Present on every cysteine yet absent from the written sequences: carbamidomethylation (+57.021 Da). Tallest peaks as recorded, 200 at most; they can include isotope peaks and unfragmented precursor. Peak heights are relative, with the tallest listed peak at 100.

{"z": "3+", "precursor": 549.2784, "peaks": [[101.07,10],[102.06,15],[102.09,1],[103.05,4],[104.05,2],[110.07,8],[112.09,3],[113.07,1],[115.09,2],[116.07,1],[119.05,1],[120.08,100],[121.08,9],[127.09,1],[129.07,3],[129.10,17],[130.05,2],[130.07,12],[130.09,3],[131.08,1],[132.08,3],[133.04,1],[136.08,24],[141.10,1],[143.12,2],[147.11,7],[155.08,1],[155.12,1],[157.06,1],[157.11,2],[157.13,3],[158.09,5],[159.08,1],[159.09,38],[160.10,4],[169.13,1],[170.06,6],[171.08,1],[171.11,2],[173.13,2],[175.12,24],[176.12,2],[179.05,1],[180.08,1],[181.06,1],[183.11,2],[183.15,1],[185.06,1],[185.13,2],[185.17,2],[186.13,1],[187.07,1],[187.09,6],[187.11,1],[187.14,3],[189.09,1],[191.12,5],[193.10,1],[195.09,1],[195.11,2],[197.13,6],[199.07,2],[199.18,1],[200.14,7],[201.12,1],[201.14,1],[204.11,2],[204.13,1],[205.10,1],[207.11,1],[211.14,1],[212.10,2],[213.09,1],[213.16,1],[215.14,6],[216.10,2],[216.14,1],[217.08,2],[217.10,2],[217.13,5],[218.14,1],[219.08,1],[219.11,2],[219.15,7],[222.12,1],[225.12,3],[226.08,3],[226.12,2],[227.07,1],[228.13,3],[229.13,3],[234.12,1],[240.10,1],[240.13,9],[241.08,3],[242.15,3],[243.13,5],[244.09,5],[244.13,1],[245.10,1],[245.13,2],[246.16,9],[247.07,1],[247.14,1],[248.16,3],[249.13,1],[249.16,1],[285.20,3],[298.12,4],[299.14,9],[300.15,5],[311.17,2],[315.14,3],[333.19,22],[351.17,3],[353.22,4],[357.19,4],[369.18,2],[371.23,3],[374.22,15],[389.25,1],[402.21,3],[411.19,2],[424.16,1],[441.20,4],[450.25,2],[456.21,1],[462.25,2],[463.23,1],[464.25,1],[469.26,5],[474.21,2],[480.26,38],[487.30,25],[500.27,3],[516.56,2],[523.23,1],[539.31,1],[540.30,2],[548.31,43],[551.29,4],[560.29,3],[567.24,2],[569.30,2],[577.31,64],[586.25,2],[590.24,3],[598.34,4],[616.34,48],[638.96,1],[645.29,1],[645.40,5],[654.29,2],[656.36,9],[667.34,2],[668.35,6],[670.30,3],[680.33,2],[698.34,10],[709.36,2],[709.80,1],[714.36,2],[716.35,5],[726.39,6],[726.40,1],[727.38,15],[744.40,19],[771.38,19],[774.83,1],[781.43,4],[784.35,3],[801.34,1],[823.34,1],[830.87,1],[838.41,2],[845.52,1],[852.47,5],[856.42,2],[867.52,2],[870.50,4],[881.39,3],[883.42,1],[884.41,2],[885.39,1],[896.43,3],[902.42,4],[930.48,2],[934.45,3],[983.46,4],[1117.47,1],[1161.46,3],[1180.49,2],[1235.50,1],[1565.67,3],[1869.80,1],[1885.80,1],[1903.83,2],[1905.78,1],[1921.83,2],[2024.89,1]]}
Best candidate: EKIESEWQEIQAR
How sure: 99%
Not ruled out: none
Modified residues: none
Formula: C71H112N20O25
Mass error: +1.6 ppm
Share of listed intensity explained: 29%
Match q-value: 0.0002
Measured neutral mass: 1644.813 Da
Order taken from the database: E1-I3, S5-E6
Annotation:
- 101.07: immonium Q
- 102.06: a1
- 112.09: immonium R-NH3
- 157.11: y1-H2O
- 158.09: y1-NH3
- 159.09: immonium W
- 160.10: immonium W+i
- 175.12: y1
- 176.12: y1+i
- 229.13: y2-NH3
- 240.13: b2-H2O
- 246.16: y2
- 353.22: b3-H2O
- 357.19: y3-NH3
- 371.23: b3
- 374.22: y3
- 487.30: y4
- 500.27: b4
- 569.30: b5-H2O
- 598.34: y5-H2O
- 616.34: y5
- 698.34: b6-H2O
- 716.35: b6
- 726.39: y6-H2O
- 727.38: y6-NH3
- 744.40: y6
- 884.41: b7-H2O
- 885.39: b7-NH3
- 902.42: b7
- 930.48: y7

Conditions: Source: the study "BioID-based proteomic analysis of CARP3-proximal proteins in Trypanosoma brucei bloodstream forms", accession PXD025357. The sample was taken from Trypanosoma brucei. Digestion protease: trypsin. What were the spectra measured on? Q Exactive. The peak lists were processed by MaxQuant, which moves fragments of known charge to their 1+ m/z.